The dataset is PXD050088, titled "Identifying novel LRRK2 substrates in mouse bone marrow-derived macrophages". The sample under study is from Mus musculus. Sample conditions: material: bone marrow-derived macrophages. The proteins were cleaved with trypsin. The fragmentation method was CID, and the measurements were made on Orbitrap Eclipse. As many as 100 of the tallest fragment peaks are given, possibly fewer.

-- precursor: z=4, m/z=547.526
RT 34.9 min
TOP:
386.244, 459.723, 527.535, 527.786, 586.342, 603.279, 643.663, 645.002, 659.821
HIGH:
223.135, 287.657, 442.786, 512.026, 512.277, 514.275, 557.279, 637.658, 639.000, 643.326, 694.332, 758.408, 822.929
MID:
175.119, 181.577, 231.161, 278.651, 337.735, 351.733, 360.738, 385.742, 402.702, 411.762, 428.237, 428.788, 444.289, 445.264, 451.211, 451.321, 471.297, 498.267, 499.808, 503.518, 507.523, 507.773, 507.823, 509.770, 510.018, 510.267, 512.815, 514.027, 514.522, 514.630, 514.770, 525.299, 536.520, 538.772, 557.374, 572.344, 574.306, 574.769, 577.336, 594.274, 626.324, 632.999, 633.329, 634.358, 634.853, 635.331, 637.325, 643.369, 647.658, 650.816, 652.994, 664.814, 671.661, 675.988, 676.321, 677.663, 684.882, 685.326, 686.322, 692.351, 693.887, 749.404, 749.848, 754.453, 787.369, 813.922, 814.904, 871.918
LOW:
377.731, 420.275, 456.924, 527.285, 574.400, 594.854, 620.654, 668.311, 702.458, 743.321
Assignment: (+304.21)-RLQS(+79.97)IGTENTEENRR
Conf.: 0.99
Next best: nothing close
Modifications: a TMTpro tag on the N-terminus and phosphorylation on S4
Calculated monoisotopic mass: 2186.0766 Da
Assigned peaks: 659.82 y11(2+), 603.28 y10(2+), 386.24 b4-H3PO4(2+), 459.72 y7(2+), 586.34 b8-H3PO4(2+), 694.33 y12-H3PO4(2+), 442.79 b5-H3PO4(2+), 822.93 b12-H3PO4(2+), 223.14 y3(2+), 557.28 y4-NH3, 758.41 b11-H3PO4(2+), 287.66 y4(2+), 643.37 b9-H3PO4(2+), 686.32 y5-NH3, 351.73 b3(2+), 471.30 b6-H3PO4(2+), 594.27 y10-H2O(2+), 650.82 y11-H2O(2+), 693.89 b10-H3PO4(2+), 574.77 y9(2+), 671.66 b14(3+), 871.92 b12(2+), 428.24 y3-NH3, 451.21 y7-NH3(2+), 231.16 b1(2+), 814.90 y14-H3PO4(2+), 557.37 b2-NH3, 635.33 b8(2+), 626.32 b8-H2O(2+), 278.65 y4-H2O(2+), 787.37 y6-NH3, 402.70 y6(2+), 574.31 y4, 175.12 y1, 445.26 y3, 692.35 b9(2+), 743.32 y12(2+), 574.40 b2, 702.46 b3